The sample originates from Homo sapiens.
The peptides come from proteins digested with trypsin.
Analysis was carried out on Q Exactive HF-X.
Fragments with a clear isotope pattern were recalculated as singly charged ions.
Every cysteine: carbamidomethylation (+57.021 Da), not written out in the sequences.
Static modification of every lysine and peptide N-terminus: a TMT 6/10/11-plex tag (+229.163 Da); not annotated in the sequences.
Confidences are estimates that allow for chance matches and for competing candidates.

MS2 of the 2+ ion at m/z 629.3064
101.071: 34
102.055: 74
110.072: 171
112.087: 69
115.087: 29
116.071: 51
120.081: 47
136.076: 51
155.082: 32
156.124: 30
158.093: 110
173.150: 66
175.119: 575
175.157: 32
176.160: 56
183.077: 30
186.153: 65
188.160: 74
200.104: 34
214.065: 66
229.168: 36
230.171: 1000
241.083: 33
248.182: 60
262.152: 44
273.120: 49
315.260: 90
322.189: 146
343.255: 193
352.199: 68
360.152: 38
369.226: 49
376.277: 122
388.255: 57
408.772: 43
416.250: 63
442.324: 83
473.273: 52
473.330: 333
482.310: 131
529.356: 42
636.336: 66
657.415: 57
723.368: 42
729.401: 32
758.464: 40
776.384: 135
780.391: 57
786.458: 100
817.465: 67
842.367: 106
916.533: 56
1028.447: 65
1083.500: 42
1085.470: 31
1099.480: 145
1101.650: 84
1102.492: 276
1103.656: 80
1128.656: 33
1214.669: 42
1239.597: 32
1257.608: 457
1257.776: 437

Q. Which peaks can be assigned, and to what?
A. y(1) (175.119), y(8) (842.367), b(1) (416.250), b(2) (473.273), b(3) (636.336), b(4) (723.368), b(5) (780.391), b(8) (1083.500), y(1)-NH3 (158.093), y(2)-NH3 (273.120), y(3)-NH3 (360.152), a(1) (388.255), precursor (1257.608), imm(R-NH3) (112.087), imm(Y) (136.076), whole tag (230.171)

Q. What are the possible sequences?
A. WGYSGTSDR
Confidence in the match: firm, 99%

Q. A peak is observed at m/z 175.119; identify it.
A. It is y(1) at m/z 175.119: the last residue (R), charge 1+.

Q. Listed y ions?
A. y1 and y8.

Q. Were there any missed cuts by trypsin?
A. No.

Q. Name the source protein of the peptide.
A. BTB/POZ domain-containing protein 1 (BTBD1, Q9H0C5), residues 342 to 350; it is shared, with other genes numbering 1.